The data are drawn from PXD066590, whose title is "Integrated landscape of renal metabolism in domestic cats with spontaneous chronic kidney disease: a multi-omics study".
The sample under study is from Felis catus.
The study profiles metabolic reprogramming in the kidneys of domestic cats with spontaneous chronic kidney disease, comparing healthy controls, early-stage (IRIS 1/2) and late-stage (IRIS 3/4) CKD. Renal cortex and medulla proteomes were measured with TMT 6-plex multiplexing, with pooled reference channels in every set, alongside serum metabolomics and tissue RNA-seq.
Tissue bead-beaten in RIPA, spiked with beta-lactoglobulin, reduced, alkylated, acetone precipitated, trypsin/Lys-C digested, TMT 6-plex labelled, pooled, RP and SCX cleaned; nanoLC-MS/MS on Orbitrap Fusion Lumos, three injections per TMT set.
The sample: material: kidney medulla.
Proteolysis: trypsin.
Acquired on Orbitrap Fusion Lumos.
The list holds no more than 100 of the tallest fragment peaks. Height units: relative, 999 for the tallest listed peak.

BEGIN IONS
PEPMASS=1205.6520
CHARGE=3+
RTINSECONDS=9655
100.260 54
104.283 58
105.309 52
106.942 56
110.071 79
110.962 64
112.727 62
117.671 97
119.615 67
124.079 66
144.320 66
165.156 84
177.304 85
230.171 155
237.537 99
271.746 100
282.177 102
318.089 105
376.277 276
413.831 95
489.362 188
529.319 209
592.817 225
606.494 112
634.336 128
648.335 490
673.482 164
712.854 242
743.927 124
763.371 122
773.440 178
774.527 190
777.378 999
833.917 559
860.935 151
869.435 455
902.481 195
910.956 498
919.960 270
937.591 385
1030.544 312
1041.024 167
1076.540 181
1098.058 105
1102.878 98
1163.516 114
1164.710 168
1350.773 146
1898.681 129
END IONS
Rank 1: (+229.16)-LADLMEQHQEELATIEALDAGAVYTLALK(+229.16), probability 99%
Molecular formula: C155[13C]8H266N36[15N]2O51S
Calculated monoisotopic mass: 3613.9319 Da
Bond coverage: 19 of 28
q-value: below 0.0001
Source protein: 10-formyltetrahydrofolate dehydrogenase (ALDH1L1, A0ABI7XFW3)
Location: 492-520
Organism: Felis catus
Measured neutral mass: 3613.934 Da
Annotated peaks: 110.071 (Imm-H); 230.171 (intact tag); 376.277 (y1); 489.362 (y2); 529.319 (b3); 648.335 (b9(2+)); 673.482 (y4); 712.854 (b10(2+)); 773.440 (b5); 774.527 (y5); 777.378 (b11(2+)); 833.917 (b12(2+)); 860.935 (b13-NH3(2+)); 869.435 (b13(2+)); 902.481 (b6); 910.956 (b14-H2O(2+)); 919.960 (b14(2+)); 937.591 (y6); 1030.544 (b7); 1041.024 (b16(2+)); 1076.540 (b17(2+)); 1164.710 (y9); 1350.773 (y11)